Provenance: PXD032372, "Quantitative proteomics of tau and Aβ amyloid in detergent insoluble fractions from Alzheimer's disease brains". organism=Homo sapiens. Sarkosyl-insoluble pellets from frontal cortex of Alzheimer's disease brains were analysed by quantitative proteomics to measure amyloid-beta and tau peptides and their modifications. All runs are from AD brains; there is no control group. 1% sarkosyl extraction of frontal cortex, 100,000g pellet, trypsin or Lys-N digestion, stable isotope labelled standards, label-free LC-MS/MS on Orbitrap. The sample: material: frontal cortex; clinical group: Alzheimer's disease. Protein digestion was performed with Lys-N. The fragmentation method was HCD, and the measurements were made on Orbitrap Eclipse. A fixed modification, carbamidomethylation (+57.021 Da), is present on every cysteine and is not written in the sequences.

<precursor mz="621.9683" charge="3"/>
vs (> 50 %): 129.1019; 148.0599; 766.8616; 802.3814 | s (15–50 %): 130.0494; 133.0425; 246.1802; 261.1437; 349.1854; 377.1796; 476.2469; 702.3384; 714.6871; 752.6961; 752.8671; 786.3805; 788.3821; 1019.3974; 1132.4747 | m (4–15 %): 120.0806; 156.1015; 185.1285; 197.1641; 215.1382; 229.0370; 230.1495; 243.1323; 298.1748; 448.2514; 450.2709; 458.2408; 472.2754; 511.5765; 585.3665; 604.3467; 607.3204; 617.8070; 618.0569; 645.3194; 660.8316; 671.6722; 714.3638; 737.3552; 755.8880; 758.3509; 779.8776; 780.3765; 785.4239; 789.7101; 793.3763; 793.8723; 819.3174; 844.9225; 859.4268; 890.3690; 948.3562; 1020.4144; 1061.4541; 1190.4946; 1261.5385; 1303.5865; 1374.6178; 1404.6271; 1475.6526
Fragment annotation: y1-18 = 130.0494, immonium C(cam) = 133.0425, y1 = 148.0599, int AL = 185.1285, int TL = 215.1382, b2 = 230.1495, y2-18 = 243.1323, y2 = 261.1437, b4 = 472.2754, b11^2 = 645.3194, b12^2 = 702.3384, b13-17^2 = 758.3509, b13^2 = 766.8616, b14-18^2 = 793.3763, b14-17^2 = 793.8723, b14^2 = 802.3814, y9-18 = 1061.4541, y10-18 = 1132.4747, y11-18 = 1261.5385, y12-18 = 1374.6178
Proposed peptide: KTLEIEACRGMNEALE
Reliability: near certain, 99%
Modified residues: only the fixed ones | Chemical formula: C76H130N22O28S2 | Calculated monoisotopic mass: 1862.8866 Da | Error: -1.9 ppm | Matched intensity: 46% | Bond coverage: 7 of 15 | Organism: Homo sapiens | Neutral mass: 1862.883 Da | Order not fixed by the main ion series: K1-T2, L3-E4, I5-M11